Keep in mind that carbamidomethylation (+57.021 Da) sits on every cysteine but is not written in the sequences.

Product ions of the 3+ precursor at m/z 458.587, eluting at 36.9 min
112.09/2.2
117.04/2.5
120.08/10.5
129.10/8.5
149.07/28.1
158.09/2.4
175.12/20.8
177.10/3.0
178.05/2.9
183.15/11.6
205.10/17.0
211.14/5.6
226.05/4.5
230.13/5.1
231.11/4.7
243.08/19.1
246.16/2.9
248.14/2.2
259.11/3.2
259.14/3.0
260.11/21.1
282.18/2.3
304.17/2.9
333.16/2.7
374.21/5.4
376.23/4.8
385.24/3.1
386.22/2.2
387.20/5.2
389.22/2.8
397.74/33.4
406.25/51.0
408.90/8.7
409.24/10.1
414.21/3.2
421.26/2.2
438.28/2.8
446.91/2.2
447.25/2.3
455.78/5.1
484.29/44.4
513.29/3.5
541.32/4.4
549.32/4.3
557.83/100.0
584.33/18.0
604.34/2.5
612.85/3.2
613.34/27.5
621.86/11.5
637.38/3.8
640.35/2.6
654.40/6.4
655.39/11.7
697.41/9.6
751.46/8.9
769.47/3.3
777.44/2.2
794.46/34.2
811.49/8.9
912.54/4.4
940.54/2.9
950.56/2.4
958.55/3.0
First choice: MQFGVPLARNQL
Match confidence: good, 90%
Formula: C61H100N18O16S | Backbone bonds with an ion: 5 of 11 | Species: Homo sapiens
What each peak is: y7 = 811.49, y7++ = 406.25, y8++ = 455.78, y9++ = 484.29, y10++ = 557.83, y11++ = 621.86, b2 = 260.11, y5-NH3 = 584.33, y6-NH3 = 697.41, y7-NH3 = 794.46, y7-NH3++ = 397.74, y9-NH3 = 950.56, y10-NH3++ = 549.32, y11-NH3++ = 613.34, b2-NH3 = 243.08, internal FG-CO = 177.10, internal FG = 205.10, R-NH3 immonium = 112.09, F immonium = 120.08

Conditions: The sample analysed here came from Homo sapiens. Fragmentation = HCD.